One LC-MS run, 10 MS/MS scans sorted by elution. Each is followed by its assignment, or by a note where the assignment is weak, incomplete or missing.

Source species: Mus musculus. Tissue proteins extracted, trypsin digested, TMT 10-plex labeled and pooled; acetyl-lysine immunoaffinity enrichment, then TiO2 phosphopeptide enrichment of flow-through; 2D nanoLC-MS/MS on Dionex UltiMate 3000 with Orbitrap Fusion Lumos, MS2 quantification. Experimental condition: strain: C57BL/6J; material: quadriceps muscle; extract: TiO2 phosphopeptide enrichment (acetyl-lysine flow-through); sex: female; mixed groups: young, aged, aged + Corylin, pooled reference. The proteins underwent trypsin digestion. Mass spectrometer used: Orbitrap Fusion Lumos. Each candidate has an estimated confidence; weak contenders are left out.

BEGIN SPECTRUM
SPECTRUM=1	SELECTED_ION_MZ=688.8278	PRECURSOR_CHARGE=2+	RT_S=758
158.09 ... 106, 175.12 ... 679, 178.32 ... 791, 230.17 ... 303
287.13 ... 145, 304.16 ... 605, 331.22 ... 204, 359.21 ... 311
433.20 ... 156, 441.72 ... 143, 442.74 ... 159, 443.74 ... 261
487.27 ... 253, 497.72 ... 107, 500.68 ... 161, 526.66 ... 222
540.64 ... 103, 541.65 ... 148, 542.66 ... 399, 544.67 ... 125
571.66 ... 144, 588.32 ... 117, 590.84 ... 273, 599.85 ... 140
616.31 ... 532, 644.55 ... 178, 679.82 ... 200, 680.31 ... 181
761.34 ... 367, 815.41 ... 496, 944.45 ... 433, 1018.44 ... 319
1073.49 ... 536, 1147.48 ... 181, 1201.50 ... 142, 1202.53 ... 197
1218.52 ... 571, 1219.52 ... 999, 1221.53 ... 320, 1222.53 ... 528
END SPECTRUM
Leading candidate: (tmt)-EQEAQEEER, 0.99
Fragment matches: 175.12 is y1, 304.16 is y2, 433.20 is y3, 761.34 is y6, 1018.44 is y8, 359.21 is b1, 487.27 is b2, 616.31 is b3, 815.41 is b5, 944.45 is b6, 1073.49 is b7, 1202.53 is b8, 158.09 is y1-NH3, 287.13 is y2-NH3, 331.22 is a1, 588.32 is a3, 679.82 is precursor-H2O^2, 680.31 is precursor-NH3^2, 230.17 is tag ion

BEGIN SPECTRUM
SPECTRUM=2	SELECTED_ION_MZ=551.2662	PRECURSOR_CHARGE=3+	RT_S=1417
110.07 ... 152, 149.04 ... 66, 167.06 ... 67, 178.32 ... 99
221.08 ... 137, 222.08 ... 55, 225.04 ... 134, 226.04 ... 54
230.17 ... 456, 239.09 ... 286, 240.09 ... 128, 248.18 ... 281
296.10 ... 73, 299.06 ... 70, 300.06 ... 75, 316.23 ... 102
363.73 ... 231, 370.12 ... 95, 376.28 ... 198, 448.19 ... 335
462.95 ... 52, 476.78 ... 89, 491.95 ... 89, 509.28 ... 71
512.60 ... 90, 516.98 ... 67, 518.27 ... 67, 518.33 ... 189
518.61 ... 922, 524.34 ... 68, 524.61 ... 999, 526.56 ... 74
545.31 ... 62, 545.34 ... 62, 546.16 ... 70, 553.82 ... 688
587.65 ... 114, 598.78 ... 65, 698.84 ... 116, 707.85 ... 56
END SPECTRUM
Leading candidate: (tmt)-C(mmts)S(ph)PGPEGHRK(tmt), 0.90
Fragment matches: 376.28 is y1, 363.73 is y4^2, 476.78 is y6^2, 553.82 is y8^2, 546.16 is b2, 545.31 is y8-NH3^2, 448.19 is b2-H3PO4, 518.61 is precursor-H3PO4^3, 110.07 is immonium H, 230.17 is tag ion

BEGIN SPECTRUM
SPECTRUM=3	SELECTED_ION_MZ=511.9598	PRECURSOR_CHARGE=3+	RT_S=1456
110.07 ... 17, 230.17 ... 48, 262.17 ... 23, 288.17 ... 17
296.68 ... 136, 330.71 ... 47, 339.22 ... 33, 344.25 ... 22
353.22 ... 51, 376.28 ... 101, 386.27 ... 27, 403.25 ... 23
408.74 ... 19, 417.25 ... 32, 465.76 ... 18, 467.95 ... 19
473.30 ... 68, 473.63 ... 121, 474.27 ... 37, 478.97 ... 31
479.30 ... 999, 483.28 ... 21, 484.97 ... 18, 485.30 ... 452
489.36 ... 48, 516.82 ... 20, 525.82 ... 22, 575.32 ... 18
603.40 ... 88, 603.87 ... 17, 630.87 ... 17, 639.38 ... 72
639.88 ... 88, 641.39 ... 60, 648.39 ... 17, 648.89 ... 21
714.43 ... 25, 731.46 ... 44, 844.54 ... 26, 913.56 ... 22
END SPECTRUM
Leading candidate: (tmt)-RHS(ph)IQNIK(tmt), 0.99
Fragment matches: 376.28 is y1, 489.36 is y2, 603.40 is y3, 731.46 is y4, 844.54 is y5, 386.27 is b1, 262.17 is b2^2, 714.43 is y4-NH3, 913.56 is y6-H3PO4, 525.82 is y7-H3PO4^2, 296.68 is b3-H3PO4^2, 353.22 is b4-H3PO4^2, 417.25 is b5-H3PO4^2, 474.27 is b6-H3PO4^2, 479.30 is precursor-H3PO4^3, 110.07 is immonium H, 230.17 is tag ion

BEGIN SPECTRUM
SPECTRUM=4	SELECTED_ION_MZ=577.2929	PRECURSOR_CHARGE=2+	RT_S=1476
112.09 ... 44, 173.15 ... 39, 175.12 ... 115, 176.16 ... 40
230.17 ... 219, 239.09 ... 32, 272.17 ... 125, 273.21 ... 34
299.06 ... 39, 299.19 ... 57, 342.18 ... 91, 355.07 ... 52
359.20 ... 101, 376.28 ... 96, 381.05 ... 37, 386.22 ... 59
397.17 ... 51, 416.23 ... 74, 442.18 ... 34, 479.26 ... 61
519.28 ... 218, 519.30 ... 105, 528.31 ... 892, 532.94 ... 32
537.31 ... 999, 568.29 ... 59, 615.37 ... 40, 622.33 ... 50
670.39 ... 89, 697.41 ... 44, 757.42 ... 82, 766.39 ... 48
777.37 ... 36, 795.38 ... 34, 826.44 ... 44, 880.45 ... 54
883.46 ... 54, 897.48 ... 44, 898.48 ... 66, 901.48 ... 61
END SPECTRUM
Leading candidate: (tmt)-S(ph)SPTIPSR, 0.99
Fragment matches: 175.12 is y1, 359.20 is y3, 670.39 is y6, 757.42 is y7, 397.17 is b1, 795.38 is b5, 342.18 is y3-NH3, 386.22 is b2-H3PO4, 697.41 is b5-H3PO4, 777.37 is b5-H2O, 528.31 is precursor-H3PO4^2, 568.29 is precursor-H2O^2, 112.09 is immonium R-NH3, 230.17 is tag ion

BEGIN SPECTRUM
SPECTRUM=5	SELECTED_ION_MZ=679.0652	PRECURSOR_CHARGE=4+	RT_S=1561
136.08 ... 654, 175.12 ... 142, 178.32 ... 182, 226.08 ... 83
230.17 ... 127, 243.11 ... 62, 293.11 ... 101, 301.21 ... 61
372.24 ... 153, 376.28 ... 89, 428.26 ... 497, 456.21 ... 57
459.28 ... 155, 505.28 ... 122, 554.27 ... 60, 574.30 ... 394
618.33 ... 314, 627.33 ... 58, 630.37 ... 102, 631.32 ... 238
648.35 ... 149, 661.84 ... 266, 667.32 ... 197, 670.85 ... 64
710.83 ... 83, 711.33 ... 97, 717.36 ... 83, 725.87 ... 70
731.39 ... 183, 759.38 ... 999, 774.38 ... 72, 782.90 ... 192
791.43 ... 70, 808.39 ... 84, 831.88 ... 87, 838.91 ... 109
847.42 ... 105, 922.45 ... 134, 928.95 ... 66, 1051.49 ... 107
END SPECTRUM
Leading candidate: (tmt)-AASDGQYENQSPEATSPRS(ph)PGVR, 0.80 / (tmt)-AASDGQYENQSPEATS(ph)PRSPGVR, 0.15 / (tmt)-AASDGQYENQSPEAT(ph)SPRSPGVR, 0.05
Too few site-determining ions to place the modification firmly.
Fragment matches for the first candidate: 175.12 is y1, 428.26 is y4, 554.27 is y10^2, 667.32 is y12^2, 710.83 is y13^2, 831.88 is y15^2, 301.21 is b1, 372.24 is b2, 459.28 is b3, 574.30 is b4, 631.32 is b5, 759.38 is b6, 922.45 is b7, 1051.49 is b8, 505.28 is y10-H3PO4^2, 618.33 is y12-H3PO4^2, 661.84 is y13-H3PO4^2, 725.87 is y14-H3PO4^2, 782.90 is y15-H3PO4^2, 847.42 is y16-H3PO4^2, 928.95 is y17-H3PO4^2, 731.39 is a6, 243.11 is int NQ, 293.11 is int YE, 136.08 is immonium Y, 230.17 is tag ion, 711.33 is y13^2 13C

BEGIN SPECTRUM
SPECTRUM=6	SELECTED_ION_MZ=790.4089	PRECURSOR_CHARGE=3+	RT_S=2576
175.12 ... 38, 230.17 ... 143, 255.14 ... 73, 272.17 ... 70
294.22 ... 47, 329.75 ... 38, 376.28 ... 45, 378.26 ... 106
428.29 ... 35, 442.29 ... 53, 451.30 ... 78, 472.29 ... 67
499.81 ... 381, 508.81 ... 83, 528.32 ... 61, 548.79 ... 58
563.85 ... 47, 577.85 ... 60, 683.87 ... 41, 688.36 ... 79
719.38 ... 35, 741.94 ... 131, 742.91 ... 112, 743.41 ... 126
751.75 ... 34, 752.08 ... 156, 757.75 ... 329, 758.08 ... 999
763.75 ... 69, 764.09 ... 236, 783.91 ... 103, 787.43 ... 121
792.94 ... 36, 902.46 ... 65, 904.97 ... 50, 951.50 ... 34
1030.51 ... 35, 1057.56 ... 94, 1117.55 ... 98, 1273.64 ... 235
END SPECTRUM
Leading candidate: (tmt)-K(tmt)VS(ph)QDGVSQDVSETVPR, 0.99
Fragment matches: 175.12 is y1, 272.17 is y2, 472.29 is y4, 688.36 is y6, 787.43 is y7, 902.46 is y8, 1030.51 is y9, 1117.55 is y10, 1273.64 is y12, 294.22 is b1^2, 548.79 is b5^2, 255.14 is y2-NH3, 378.26 is b3-H3PO4^2, 442.29 is b4-H3PO4^2, 499.81 is b5-H3PO4^2, 528.32 is b6-H3PO4^2, 577.85 is b7-H3PO4^2, 742.91 is b10-H3PO4^2, 757.75 is precursor-H3PO4^3, 230.17 is tag ion, 743.41 is b10-H3PO4^2 13C

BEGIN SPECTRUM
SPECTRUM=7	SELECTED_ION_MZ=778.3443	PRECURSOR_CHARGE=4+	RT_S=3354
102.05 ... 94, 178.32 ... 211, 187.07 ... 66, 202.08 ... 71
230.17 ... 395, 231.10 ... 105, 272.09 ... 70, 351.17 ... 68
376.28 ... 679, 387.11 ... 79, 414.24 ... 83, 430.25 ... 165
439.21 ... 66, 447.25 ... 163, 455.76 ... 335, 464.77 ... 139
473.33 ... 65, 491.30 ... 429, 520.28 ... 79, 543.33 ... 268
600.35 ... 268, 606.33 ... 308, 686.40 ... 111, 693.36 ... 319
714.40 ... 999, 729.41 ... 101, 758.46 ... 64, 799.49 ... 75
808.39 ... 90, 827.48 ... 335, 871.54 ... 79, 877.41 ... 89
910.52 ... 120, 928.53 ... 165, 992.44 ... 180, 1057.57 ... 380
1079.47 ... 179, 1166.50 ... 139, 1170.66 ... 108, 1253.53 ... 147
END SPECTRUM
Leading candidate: (tmt)-EALGNLTELNSSDGESSSDS(ph)DSDDK(tmt), 0.98
Fragment matches: 376.28 is y1, 491.30 is y2, 606.33 is y3, 693.36 is y4, 808.39 is y5, 430.25 is b2, 543.33 is b3, 600.35 is b4, 714.40 is b5, 827.48 is b6, 928.53 is b7, 1057.57 is b8, 1170.66 is b9, 877.41 is y6-H3PO4, 439.21 is y6-H3PO4^2, 992.44 is y7-H3PO4, 1079.47 is y8-H3PO4, 1166.50 is y9-H3PO4, 1253.53 is y10-H3PO4, 910.52 is b7-H2O, 686.40 is a5, 799.49 is a6, 187.07 is int GE, 202.08 is int NS, 231.10 is int TE, 102.05 is immonium E, 230.17 is tag ion

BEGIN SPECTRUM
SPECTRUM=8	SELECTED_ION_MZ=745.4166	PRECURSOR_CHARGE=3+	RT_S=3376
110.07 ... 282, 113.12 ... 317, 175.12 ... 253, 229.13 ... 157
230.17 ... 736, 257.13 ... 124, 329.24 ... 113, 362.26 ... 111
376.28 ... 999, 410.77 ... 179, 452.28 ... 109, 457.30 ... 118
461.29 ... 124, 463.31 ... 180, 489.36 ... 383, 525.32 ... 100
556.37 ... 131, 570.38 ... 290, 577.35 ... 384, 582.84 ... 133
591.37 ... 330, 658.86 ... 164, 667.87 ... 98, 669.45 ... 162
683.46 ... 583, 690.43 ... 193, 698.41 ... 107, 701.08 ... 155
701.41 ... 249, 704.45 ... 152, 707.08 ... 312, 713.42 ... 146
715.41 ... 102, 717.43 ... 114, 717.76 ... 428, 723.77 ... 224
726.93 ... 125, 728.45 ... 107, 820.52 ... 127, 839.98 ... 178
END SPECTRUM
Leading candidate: (tmt)-VQLLHSQNTS(ph)LINTK(tmt), 0.40 / (tmt)-VQLLHS(ph)QNTSLINTK(tmt), 0.35 / (tmt)-VQLLHSQNT(ph)SLINTK(tmt), 0.25
Too few site-determining ions to place the modification firmly.
Fragment matches for the first candidate: 376.28 is y1, 591.37 is y3, 704.45 is y4, 329.24 is b1, 457.30 is b2, 570.38 is b3, 683.46 is b4, 820.52 is b5, 410.77 is b5^2, 110.07 is immonium H, 230.17 is tag ion

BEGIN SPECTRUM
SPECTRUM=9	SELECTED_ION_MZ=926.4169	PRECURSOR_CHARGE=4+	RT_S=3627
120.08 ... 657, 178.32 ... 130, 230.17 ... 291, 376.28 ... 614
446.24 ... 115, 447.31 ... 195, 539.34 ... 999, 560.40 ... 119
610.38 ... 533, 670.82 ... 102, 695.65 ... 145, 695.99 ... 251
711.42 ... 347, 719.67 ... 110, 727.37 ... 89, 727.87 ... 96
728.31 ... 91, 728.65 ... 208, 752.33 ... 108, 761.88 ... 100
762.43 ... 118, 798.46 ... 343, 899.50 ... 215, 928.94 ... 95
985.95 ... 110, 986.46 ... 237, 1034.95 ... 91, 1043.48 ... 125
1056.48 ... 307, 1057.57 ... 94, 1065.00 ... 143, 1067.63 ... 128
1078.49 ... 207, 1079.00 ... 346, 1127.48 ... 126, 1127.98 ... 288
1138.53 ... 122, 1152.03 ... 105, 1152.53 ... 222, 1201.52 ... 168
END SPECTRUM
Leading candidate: (tmt)-SEHSEAADQRLS(ph)TYS(ph)DGGAFFSATSTAYK(tmt), 0.40 / (tmt)-SEHSEAADQRLS(ph)TY(ph)SDGGAFFSATSTAYK(tmt), 0.30 / (tmt)-SEHSEAADQRLS(ph)T(ph)YSDGGAFFSATSTAYK(tmt), 0.20
Too few site-determining ions to place the modification firmly.
Fragment matches for the first candidate: 376.28 is y1, 539.34 is y2, 610.38 is y3, 711.42 is y4, 798.46 is y5, 899.50 is y6, 1057.57 is y8, 446.24 is b2, 1056.48 is b8, 670.82 is b10^2, 727.37 is b11^2, 761.88 is b12-H3PO4^2, 1034.95 is b16-H3PO4^2, 1127.48 is b19-H3PO4^2, 120.08 is immonium F, 230.17 is tag ion, 727.87 is b11^2 13C, 1127.98 is b19-H3PO4^2 13C

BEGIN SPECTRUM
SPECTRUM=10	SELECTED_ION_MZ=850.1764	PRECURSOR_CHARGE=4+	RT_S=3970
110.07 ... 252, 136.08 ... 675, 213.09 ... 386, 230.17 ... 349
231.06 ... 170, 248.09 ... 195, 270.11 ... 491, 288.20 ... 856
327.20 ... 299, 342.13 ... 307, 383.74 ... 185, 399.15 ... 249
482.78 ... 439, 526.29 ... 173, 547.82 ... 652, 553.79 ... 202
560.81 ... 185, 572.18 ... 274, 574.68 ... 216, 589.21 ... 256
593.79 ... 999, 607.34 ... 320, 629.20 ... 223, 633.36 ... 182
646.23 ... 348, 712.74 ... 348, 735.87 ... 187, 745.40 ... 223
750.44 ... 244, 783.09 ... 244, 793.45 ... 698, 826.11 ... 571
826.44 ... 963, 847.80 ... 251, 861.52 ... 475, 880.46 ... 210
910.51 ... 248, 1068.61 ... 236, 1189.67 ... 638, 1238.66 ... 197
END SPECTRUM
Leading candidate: (tmt)-RTPS(ph)LLEQEVK(tmt)PSTELEYLGPDEND, 0.55 / (tmt)-RT(ph)PSLLEQEVK(tmt)PSTELEYLGPDEND, 0.45
Too few site-determining ions to place the modification firmly.
Fragment matches for the first candidate: 248.09 is y2, 589.21 is y5, 646.23 is y6, 553.79 is b7^2, 910.51 is b11^2, 607.34 is b11^3, 745.40 is b15^3, 783.09 is b16^3, 1238.66 is b17^2, 826.11 is b17^3, 880.46 is b18^3, 231.06 is y2-NH3, 572.18 is y5-NH3, 629.20 is y6-NH3, 327.20 is b4-H3PO4^2, 383.74 is b5-H3PO4^2, 633.36 is b9-H3PO4^2, 861.52 is b11-H3PO4^2, 1068.61 is b15-H3PO4^2, 1189.67 is b17-H3PO4^2, 213.09 is int PD, 270.11 is int GPD, 342.13 is int PDE, 399.15 is int GPDE, 136.08 is immonium Y, 230.17 is tag ion, 826.44 is b17^3 13C